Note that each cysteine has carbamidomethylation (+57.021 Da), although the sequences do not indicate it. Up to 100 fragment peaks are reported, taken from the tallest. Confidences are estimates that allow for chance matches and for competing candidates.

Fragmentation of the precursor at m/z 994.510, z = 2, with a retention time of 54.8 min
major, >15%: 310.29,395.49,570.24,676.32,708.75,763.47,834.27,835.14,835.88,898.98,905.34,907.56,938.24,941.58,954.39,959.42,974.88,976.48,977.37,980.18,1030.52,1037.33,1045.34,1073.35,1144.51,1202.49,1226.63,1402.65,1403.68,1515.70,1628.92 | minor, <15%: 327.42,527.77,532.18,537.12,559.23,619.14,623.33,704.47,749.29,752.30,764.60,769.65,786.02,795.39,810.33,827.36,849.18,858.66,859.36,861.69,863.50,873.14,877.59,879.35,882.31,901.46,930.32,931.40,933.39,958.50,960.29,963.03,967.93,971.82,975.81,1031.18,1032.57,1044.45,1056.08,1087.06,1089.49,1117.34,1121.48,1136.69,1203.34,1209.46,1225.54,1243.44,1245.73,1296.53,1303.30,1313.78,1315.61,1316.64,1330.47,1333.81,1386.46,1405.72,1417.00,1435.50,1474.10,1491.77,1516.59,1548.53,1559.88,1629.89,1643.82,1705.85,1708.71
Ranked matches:
1. YPVLLSNGNPVASGSEGNGR | 85%
Molecular formula: C84H134N26O30
Theoretical neutral mass: 1986.9759 Da
Order not fixed by the main ion series: Y1-V3, N7-G8, G14-S15, E16-R20
Assignments: [(532.18, "y5"), (676.32, "y7"), (763.47, "y8"), (764.60, "y8 iso1"), (827.36, "b8-NH3"), (834.27, "y9"), (835.14, "y9 iso1"), (933.39, "y10"), (941.58, "b9-NH3"), (958.50, "b9"), (1030.52, "y11"), (1136.69, "b11-H2O"), (1144.51, "y12"), (1315.61, "y14"), (1402.65, "y15"), (1403.68, "y15 iso1"), (1515.70, "y16"), (1516.59, "y16 iso1"), (1628.92, "y17"), (1629.89, "y17 iso1")]

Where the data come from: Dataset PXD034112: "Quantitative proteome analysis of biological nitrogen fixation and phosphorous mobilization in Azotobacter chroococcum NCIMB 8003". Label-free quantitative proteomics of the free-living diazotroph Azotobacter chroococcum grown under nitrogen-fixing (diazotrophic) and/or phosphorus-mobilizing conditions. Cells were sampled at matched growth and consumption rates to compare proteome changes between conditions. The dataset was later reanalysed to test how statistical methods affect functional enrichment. Sample conditions: organism: Azotobacter chroococcum; strain: NCIMB 8003; material: cells. Cleavage enzyme: trypsin. Note that the data were acquired on Orbitrap Fusion with CID fragmentation. Expect fragment mass errors of up to 0.5 m/z.